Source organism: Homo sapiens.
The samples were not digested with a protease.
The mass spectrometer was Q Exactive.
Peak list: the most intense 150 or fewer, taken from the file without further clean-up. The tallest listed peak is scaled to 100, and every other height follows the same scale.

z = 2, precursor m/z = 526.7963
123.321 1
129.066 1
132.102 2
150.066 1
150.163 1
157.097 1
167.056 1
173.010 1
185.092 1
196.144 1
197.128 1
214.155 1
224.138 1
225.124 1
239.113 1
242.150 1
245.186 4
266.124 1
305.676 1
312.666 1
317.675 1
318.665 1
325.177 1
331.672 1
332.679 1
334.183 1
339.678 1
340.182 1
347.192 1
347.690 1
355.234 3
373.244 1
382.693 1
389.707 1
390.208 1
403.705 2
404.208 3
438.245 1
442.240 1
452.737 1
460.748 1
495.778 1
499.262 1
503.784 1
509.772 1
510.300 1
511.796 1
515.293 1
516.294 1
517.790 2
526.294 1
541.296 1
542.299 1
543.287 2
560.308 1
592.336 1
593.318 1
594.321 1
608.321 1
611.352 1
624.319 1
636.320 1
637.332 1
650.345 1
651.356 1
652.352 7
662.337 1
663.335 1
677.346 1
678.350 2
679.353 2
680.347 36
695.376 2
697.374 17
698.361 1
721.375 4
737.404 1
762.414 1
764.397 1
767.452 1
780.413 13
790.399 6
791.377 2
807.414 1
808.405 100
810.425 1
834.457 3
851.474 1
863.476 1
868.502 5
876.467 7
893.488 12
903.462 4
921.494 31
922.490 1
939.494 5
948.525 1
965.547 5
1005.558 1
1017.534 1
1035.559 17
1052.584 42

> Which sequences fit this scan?
SPTRTHQLL
ID confidence: near certain

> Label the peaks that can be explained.
- 132.102: y1+
- 157.097: a2+
- 185.092: b2+
- 214.155: int. QL-CO
- 239.113: int. TH
- 242.150: int. QL
- 245.186: y2+
- 266.124: int. HQ
- 331.672: b6-H2O++
- 355.234: y3-H2O+
- 373.244: y3+
- 442.240: b4+
- 452.737: b8-NH3++
- 510.300: y4+
- 515.293: a5+
- 516.294: a5+ isotope
- 517.790: precursor-H2O++
- 543.287: b5+
- 593.318: int. PTRTH
- 594.321: int. PTRTH isotope
- 611.352: y5+
- 652.352: a6+
- 662.337: b6-H2O+
- 663.335: b6-H2O+ isotope
- 680.347: b6+
- 721.375: int. PTRTHQ
- 767.452: y6+
- 780.413: a7+
- 790.399: b7-H2O+
- 791.377: b7-NH3+
- 808.405: b7+
- 851.474: y7-NH3+
- 868.502: y7+
- 893.488: a8+
- 921.494: b8+
- 922.490: b8+ isotope
- 948.525: y8-NH3+
- 965.547: y8+
- 1052.584: precursor+